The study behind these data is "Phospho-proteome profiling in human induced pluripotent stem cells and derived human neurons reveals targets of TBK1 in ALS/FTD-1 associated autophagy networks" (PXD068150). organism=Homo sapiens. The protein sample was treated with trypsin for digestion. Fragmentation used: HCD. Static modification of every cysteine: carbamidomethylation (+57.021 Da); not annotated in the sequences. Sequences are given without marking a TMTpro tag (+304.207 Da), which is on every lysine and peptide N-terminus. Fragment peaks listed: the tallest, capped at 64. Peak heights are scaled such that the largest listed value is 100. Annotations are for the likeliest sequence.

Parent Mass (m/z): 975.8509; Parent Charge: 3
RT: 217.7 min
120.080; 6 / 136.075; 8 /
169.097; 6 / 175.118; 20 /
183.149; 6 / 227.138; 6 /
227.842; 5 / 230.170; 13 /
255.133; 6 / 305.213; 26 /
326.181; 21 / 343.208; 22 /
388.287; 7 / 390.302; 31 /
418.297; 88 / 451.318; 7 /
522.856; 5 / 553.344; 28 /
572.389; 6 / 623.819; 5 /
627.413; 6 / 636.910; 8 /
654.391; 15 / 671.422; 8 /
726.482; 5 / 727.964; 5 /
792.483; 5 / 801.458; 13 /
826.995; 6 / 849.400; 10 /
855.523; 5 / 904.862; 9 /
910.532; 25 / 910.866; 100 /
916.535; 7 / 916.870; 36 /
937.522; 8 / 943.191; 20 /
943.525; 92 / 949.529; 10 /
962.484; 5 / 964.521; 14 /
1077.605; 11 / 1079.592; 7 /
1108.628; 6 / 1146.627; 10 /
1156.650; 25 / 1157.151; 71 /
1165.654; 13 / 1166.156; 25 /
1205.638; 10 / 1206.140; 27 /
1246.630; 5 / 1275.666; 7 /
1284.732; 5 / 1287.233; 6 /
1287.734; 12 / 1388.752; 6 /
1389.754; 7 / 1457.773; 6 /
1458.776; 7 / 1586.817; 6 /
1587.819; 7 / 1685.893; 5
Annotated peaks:
- 175.118: y1 +R
- 343.208: y3 +PA
- 553.344: y5 +PI
- 654.391: y6 +T
- 801.458: y7 +F
- 964.521: y8 +Y
- 1077.605: y9 +L
- 418.297: b1 +L
- 522.856: b4^2+ +PPK
- 572.389: b5^2+ +V
- 636.910: b6^2+ +E
- 326.181: y3-NH3
- 1146.627: y10-H3PO4
- 1275.666: y11-H3PO4
- 1388.752: y12-H3PO4
- 1205.638: y18-H3PO4^2+
- 671.422: b7-H3PO4^2+
- 727.964: b8-H3PO4^2+
- 792.483: b9-H3PO4^2+
- 390.302: a1
- 943.191: parent-H3PO4^3+
- 627.413: int. PPK
- 726.482: int. PPKV
- 855.523: int. PPKVE
- 120.080: imm(F)
- 136.075: imm(Y)
- 305.213: tag ion
- 1206.140: y18-H3PO4^2+ M+1
- 1389.754: y12-H3PO4 M+1
Interpretation: LPPKVES(+79.97)LES(+79.97)LYFTPIPAR
Probability correct: 99%
Mods: phosphorylation on S7 and phosphorylation on S10
Elemental formula: C118[13C]14H213N25[15N]4O40P2
Error: -1.4 ppm
Protein: Nuclear mitotic apparatus protein 1 (NUMA1, Q14980)
Protein positions: 1763-1781
Residues the ladder does not order: P2-K4, S7-S10, P15-I16, P17-A18